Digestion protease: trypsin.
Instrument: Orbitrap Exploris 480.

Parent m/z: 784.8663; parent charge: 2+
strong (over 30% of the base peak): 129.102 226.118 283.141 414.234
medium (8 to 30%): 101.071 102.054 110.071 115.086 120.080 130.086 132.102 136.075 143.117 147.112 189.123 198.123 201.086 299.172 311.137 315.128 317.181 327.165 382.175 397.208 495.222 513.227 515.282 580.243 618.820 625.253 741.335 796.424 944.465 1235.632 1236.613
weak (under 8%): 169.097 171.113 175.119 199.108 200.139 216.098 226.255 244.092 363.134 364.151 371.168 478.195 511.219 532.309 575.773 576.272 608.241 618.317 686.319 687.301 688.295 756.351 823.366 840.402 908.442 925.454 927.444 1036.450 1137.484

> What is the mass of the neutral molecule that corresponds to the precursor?
The calculation (m/z − 1.00728) × 2 returns 1567.718 Da.

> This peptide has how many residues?
Length: 15 residues.

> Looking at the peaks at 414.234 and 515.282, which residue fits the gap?
Observed 101.048, residue mass 101.048, matched to threonine (T).

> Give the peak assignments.
y4 (414.234), a2 (283.141), imm(Y) (136.075), y4-NH3 (397.208), b2 (311.137), imm(F) (120.080), y2 (189.123), b3 (382.175), internal-AEN (315.128), imm(Q) (101.071), y1 (132.102), y5 (515.282), y3-H2O (299.172), y10 (944.465), imm(E) (102.054), internal-TPQ (327.165), y3 (317.181), internal-YAE (364.151), y2-H2O (171.113), b4 (511.219), y10-NH3 (927.444), b11-H2O (1137.484), internal-YAEN (478.195), b7 (823.366)

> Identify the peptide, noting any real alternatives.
{"FYAENPTSGSTPQGI": "firm"}

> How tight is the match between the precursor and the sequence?
m/z calculated: 784.8650. Resulting error: +1.7 ppm.